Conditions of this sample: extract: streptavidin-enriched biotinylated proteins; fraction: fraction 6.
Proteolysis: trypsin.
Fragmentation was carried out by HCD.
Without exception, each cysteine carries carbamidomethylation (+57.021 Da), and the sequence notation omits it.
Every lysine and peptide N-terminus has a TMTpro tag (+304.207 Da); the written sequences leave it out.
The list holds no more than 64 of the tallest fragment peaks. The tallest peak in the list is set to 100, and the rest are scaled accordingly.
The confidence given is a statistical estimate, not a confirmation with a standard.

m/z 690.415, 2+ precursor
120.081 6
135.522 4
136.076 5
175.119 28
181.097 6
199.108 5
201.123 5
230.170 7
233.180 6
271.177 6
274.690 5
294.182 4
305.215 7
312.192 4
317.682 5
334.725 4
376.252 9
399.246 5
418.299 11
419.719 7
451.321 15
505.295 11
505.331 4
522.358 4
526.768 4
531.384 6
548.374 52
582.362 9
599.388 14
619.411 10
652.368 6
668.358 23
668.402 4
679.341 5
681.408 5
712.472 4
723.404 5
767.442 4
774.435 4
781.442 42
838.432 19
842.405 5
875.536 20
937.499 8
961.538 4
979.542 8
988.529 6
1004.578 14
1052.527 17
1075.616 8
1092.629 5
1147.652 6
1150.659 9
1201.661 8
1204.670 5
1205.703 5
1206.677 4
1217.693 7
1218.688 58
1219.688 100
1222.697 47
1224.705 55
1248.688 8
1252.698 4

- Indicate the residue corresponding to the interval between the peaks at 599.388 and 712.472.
  Gap of 113.084 observed, consistent with residue mass 113.084 for leucine or isoleucine (L/I).

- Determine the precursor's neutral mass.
  Mass (neutral) 1378.815 Da, computed as (m/z − 1.00728) × 2.

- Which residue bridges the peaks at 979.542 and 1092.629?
  The gap equals 113.087 and corresponds to leucine or isoleucine (L/I), which has a residue mass of 113.084.

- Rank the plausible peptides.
    AEYIPTIIR 99%

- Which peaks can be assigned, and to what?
  175.119	y(1)
599.388	y(5)
712.472	y(6)
875.536	y(7)
1004.578	y(8)
376.252	b(1)
505.295	b(2)
668.358	b(3)
781.442	b(4)
979.542	b(6)
1092.629	b(7)
1205.703	b(8)
271.177	y(2)-NH3
582.362	y(5)-NH3
961.538	b(6)-H2O
681.408	prec-H2O 2+
294.182	internal-IPT-H2O
312.192	internal-IPT
136.076	Y immonium
305.215	tag ion

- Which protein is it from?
  NMDA receptor synaptonuclear signaling and neuronal migration factor (Nsmf, Q99NF2), residues 360 to 368.

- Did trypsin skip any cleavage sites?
  No site was missed.

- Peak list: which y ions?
  y1, y5, y6, y7 and y8.